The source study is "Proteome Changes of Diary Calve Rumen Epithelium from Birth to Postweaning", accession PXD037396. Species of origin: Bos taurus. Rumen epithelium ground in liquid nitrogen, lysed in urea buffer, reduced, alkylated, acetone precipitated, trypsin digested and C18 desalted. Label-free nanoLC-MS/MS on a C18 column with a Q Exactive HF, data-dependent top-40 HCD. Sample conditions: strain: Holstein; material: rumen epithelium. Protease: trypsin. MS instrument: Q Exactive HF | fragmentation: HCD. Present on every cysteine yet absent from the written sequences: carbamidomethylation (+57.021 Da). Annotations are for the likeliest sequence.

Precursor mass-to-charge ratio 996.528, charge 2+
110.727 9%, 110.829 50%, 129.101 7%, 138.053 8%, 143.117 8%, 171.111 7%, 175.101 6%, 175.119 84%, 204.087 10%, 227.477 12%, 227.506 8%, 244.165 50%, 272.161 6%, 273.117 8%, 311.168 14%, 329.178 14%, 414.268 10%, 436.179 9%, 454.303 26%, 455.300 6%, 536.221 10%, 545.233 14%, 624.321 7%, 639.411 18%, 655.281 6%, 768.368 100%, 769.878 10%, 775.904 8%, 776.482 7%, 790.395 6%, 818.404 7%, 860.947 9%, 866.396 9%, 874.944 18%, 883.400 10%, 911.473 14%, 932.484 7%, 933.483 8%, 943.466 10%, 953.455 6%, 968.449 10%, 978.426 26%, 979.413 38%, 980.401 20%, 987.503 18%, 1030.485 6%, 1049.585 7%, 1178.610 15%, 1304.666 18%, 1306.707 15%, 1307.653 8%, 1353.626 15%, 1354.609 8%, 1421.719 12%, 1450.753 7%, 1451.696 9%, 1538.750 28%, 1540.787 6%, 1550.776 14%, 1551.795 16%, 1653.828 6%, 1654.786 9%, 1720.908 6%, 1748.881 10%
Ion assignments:
| m/z | ion |
|---|---|
| 244.165 | y2 |
| 454.303 | y4 |
| 639.411 | y6 |
| 776.482 | y7 |
| 1049.585 | y9 |
| 1178.610 | y10 |
| 1306.707 | y11 |
| 1421.719 | y12 |
| 1550.776 | y13 |
| 775.904 | y13 2+ |
| 1720.908 | y15 |
| 860.947 | y15 2+ |
| 911.473 | y16 2+ |
| 171.111 | b2 |
| 272.161 | b3 |
| 329.178 | b4 |
| 943.466 | b9 |
| 1030.485 | b10 |
| 1353.626 | b12 |
| 1538.750 | b14 |
| 769.878 | b14 2+ |
| 818.404 | b15 2+ |
| 1748.881 | b16 |
| 874.944 | b16 2+ |
| 129.101 | y1-H2O |
| 311.168 | b4-H2O |
| 143.117 | a2 |
| 987.503 | precursor-H2O 2+ |
Putative peptide: GITGIEDKESWHGKPLPK (99%)
Elemental formula: C90H142N24O27 | Cleavages seen: 14 of 17 | Source protein: Transketolase (TKT, Q6B855) | Measured neutral mass: 1991.041 Da | Order taken from the database: G1-I2, G13-K14, P17-K18